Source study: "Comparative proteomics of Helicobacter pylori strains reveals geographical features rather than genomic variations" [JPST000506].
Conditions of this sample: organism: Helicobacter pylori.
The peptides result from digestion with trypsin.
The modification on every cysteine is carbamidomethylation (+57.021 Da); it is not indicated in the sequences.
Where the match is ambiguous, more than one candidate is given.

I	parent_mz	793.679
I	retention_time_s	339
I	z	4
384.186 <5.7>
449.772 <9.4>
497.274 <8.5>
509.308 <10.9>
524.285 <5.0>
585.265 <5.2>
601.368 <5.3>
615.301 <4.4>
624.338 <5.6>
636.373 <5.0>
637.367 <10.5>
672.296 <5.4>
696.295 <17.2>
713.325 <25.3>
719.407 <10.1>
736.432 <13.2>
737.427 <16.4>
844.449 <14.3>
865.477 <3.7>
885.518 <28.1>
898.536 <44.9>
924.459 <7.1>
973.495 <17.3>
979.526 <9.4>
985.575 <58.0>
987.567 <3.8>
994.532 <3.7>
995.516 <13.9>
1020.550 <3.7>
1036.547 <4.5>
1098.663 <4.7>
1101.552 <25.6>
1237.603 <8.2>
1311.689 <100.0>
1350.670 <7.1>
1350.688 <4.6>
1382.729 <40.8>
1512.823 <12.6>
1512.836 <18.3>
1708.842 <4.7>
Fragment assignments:
y7: 844.449
y8 +E: 973.495
y9 +Q: 1101.552
y11 +PI: 1311.689
y12 +A: 1382.729
b5: 524.285
b6 +L: 637.367
b7 +V: 736.432
b9 +DQ: 979.526
b12 +LEE: 1350.688
b7-NH3: 719.407
internal PQALV: 509.308
internal PQALVD: 624.338
Likeliest peptide: NIPQALVDQLEEGGILVAPIQENNEQVIK 90%
Elemental formula: C139H231N37O47
From protein: Protein-L-isoaspartate O-methyltransferase (pcm, A0A1A9HFZ8)
Residues: 153-181
Taxon: Helicobacter pylori
Precursor neutral mass: 3170.687 Da